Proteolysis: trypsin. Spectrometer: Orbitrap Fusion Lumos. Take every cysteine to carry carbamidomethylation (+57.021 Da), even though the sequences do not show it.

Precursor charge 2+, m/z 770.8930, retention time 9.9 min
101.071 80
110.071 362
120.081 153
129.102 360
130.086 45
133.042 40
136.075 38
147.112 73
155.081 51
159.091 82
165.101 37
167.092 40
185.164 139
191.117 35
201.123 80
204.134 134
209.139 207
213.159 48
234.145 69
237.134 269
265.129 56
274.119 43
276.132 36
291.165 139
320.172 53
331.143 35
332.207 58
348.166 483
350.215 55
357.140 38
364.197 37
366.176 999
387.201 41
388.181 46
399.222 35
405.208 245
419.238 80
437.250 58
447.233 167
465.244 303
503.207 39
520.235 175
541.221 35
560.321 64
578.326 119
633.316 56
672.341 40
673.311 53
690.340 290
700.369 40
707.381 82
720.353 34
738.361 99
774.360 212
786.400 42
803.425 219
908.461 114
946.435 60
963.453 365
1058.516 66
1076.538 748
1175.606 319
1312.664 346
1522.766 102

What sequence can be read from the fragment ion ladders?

The neutral mass calculated from the precursor m/z 770.8930 and charge 2+ is 1539.771 Da.

y series, read from the C-terminus, beginning at water plus a proton (19.018):
y1 147.112: +128.094 = K
y2 204.134: +57.022 = G
y3 291.165: +87.031 = S
y4 405.208: +114.043 = N
y5 520.235: +115.027 = D
y6 633.316: +113.081 = L/I
y7 690.340: +57.024 = G
y8 803.425: +113.085 = L/I
y9 963.453: +160.028 = C(+57.02)
y10 1076.538: +113.085 = L/I
y11 1175.606: +99.068 = V
y12 1312.664: +137.058 = H
From the final y ion to the full peptide (MH+): 228.11 = a gap, perhaps D + L/I, or E + V

From a start of one proton (1.007), the b ions read from the N-terminal end:
b? 366.176: +365.169 = a gap, left open
b? 465.244: +99.068 = V
b? 578.326: +113.082 = L/I
b? 738.361: +160.035 = C(+57.02)
b? 908.461: +170.100 = a gap, perhaps A + V, or G + L/I

Result: [228.11]HVLCLGLDNSGK, incomplete where a mass is shown. L is written for L/I.

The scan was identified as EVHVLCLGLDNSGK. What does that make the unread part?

- EV: calculated 228.111, observed 228.11
Calculated mass 1539.772 Da; observed 1539.771 Da.

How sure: 0.99
Annotation:
110.071  H immonium
129.102  y1-H2O
130.086  y1-NH3
133.042  C(cam) immonium
147.112  y1
185.164  int(VL-CO)
201.123  a2
204.134  y2
209.139  int(VH-CO)
213.159  int(VL)
237.134  int(VH)
274.119  int(LC)
291.165  y3
331.143  int(CLG)
348.166  b3-H2O
350.215  int(HVL)
366.176  b3
387.201  y4-H2O
388.181  y4-NH3
399.222  int(LGLD)
405.208  y4
437.250  a4
447.233  b4-H2O
465.244  b4
503.207  y5-NH3
520.235  y5
560.321  b5-H2O
578.326  b5
633.316  y6
673.311  y7-NH3
690.340  y7
720.353  b6-H2O
738.361  b6
786.400  y8-NH3
803.425  y8
908.461  b8
946.435  y9-NH3
963.453  y9
1076.538  y10
1175.606  y11
1312.664  y12